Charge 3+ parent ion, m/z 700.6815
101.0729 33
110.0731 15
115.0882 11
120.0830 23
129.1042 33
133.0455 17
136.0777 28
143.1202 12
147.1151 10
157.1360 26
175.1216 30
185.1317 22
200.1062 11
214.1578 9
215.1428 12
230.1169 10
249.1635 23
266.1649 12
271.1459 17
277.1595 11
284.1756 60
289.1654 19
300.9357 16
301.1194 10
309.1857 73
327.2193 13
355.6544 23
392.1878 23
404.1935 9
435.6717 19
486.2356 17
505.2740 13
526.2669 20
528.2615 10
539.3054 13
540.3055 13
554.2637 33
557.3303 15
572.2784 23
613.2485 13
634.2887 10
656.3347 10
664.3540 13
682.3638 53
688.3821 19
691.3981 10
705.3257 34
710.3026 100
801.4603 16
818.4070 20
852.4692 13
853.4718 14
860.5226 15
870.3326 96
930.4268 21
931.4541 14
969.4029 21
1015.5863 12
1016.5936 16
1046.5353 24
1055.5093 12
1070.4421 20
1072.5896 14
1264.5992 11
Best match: SKEVLMLTQTVC(+57.02)PYC(+57.02)DR
How sure: firm
Mods: carbamidomethylation on C12 and carbamidomethylation on C15
Chemical formula: C88H146N24O29S3
Calculated monoisotopic mass: 2098.9850 Da
Precursor mass error: +17.9 ppm
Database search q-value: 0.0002
Source protein: Glutaredoxin (BTBSAS_140013, A0A1D2K7X3)
Precursor neutral mass: 2099.023 Da
Order not shown by the fragments: S1-L5, T8-Q9, Y14-D16
Annotated peaks:
y1	175.1216
y4	613.2485
y5	710.3026
y5++	355.6544
y6	870.3326
y6++	435.6717
y7	969.4029
y8	1070.4421
b5	557.3303
b6	688.3821
b7	801.4603
b5-NH3	540.3055
imm. Q	101.0729
imm. C(cam)	133.0455
imm. Y	136.0777

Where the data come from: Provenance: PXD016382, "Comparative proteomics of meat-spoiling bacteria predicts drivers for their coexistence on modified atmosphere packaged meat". Sample conditions: material: bacterial cells; medium: meat simulation medium; time: exponential growth phase. Digestion: trypsin. Spectra from Q Exactive HF-X, fragmentation method HCD.